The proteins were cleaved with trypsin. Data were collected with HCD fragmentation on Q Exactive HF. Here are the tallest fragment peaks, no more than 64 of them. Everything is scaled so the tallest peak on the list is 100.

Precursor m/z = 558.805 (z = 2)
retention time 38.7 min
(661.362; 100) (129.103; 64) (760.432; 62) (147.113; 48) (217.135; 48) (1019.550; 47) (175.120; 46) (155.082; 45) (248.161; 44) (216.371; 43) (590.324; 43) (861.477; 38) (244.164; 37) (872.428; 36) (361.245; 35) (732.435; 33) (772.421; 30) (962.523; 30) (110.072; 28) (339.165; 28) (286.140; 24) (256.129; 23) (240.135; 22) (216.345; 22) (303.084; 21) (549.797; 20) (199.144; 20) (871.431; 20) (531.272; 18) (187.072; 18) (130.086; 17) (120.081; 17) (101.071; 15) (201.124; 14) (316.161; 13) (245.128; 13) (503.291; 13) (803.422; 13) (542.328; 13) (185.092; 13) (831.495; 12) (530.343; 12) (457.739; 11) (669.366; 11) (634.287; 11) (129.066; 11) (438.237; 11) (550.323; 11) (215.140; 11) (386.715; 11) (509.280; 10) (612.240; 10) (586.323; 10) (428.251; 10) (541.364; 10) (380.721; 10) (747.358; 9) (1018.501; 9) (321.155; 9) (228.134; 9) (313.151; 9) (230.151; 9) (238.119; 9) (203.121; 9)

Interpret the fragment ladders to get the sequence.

The neutral mass is 1115.595 Da for the 2+ precursor at m/z 558.805.

y ions in order from the C-terminus, measured from water plus a proton (19.018):
y1 175.120: +156.102 = R
y(n) 503.291: +328.171 = a gap that this step does not resolve
y(n) 590.324: +87.033 = S
y(n) 661.362: +71.038 = A
y(n) 760.432: +99.070 = V
y(n) 861.477: +101.045 = T
y(n) 962.523: +101.046 = T
y(n) 1019.550: +57.027 = G
The last y ion falls 97.05 short of MH+, which corresponds to P

b series from the N-terminal end, starting value H+ (1.007):
b2 155.082: +154.075 = a gap, perhaps G + P
b3 256.129: +101.047 = T

What the steps support is PGTTVAS<gap 328.171>R; they leave the rest open.

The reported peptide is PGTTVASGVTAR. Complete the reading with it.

328.171 Da is GVTA, whose residues add up to 328.175.
Peptide mass: 1115.593 Da (calculated).

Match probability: 99%
Labelled peaks:
b_2 155.082
y_1 175.120
a_3 228.134
b_3-H2O 238.119
b_3 256.129
b_4-H2O 339.165
y_8++ 380.721
b_5-H2O 438.237
y_5 503.291
b_6-H2O 509.280
p-H2O++ 549.797
y_6 590.324
y_7 661.362
y_8 760.432
y_9 861.477
y_10 962.523
y_11 1019.550